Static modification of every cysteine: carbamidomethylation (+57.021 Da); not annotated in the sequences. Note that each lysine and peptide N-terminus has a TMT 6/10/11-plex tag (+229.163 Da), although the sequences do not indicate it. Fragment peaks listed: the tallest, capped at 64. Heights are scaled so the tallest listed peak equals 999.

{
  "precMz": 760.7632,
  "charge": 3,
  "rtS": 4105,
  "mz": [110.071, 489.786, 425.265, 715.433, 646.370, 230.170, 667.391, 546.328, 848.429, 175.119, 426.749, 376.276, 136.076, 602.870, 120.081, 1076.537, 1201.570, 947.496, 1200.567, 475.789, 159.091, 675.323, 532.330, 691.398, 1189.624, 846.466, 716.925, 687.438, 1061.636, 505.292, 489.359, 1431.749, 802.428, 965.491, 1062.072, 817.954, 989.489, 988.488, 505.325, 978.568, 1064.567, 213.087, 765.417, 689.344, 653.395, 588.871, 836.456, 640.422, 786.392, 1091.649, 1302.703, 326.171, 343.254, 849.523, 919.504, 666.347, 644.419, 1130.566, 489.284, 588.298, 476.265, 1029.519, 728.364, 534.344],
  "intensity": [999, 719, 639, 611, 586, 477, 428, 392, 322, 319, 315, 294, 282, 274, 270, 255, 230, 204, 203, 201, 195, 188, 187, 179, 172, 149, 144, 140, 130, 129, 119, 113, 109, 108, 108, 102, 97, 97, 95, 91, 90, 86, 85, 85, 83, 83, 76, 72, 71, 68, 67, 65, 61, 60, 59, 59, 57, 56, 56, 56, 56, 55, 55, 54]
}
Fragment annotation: 175.119 -> y1 +R, 476.265 -> y4 +MVA, 646.370 -> y6 +GI, 848.429 -> y8 +SD, 947.496 -> y9 +V, 1076.537 -> y10 +E, 1189.624 -> y11 +L, 1302.703 -> y12 +I, 1431.749 -> y13 +E, 849.523 -> b3 +KFD, 425.265 -> b3^2+, 978.568 -> b4 +E, 489.786 -> b4^2+, 1091.649 -> b5 +I, 546.328 -> b5^2+, 602.870 -> b6^2+ +L, 667.391 -> b7^2+ +E, 716.925 -> b8^2+ +V, 817.954 -> b10^2+ +SD, 846.466 -> b11^2+ +G, 120.081 -> imm. F, 230.170 -> whole tag
Possible identities:
  KFDEILEVSDGIMVAR (confidence 0.99)
Mods: only the fixed ones
Theoretical neutral mass: 2279.2601 Da
Matched intensity: 48%
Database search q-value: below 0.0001
Organism: Mus musculus
Residues whose order the peaks leave open: K1-D3, S9-D10, M13-A15
Probable co-eluting peptide: AGFPIHLLPDIAEPGSMAGR (3+), giving 675.323 -> y7, 715.433 -> b5, 988.488 -> y10, 1200.567 -> y12

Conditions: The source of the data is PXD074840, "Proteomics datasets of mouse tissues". Sample: Mus musculus. Experimental condition: strain: C57BL/6N; sex: male and female mixed in TMT set. Proteins were cut into peptides with trypsin. Fragmentation: HCD; instrument: Orbitrap Exploris 240.